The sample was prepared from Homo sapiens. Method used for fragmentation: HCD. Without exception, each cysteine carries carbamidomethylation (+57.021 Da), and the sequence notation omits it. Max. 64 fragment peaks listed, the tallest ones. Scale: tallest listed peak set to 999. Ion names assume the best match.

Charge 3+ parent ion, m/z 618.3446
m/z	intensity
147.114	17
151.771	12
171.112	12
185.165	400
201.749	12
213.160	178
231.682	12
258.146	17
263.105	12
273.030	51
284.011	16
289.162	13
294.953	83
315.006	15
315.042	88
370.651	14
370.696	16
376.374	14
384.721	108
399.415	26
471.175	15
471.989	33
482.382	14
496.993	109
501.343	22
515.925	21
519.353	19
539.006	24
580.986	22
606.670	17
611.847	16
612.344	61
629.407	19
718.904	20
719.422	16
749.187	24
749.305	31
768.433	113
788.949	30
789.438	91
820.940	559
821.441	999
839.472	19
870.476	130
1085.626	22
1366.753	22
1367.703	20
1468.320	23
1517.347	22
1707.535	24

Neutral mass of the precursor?
By the relation M = (m/z − 1.00728) × 3, M is 1852.012 Da.

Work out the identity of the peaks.
147.114 y1+ +K
501.343 y4+ +LIQ
629.407 y5+ +Q
1085.626 y9+
611.847 y10++ +H
820.940 y14++
870.476 y15++ +V
213.160 b2+ +LV
258.146 y2-NH3+
185.165 a2+
612.344 precursor-H2O+++
821.441 y14++ iso1

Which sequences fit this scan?
LVGM(ox)LTHLDDLQLIQK
Chance of being right: 99%

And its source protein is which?
B box and SPRY domain-containing protein (BSPRY, Q5W0U4), residues 164 to 179.

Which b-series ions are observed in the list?
b2.

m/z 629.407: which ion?
m/z: 629.407 | Ion: y5+ | Description: the last 5 residues (QLIQK), charge 1+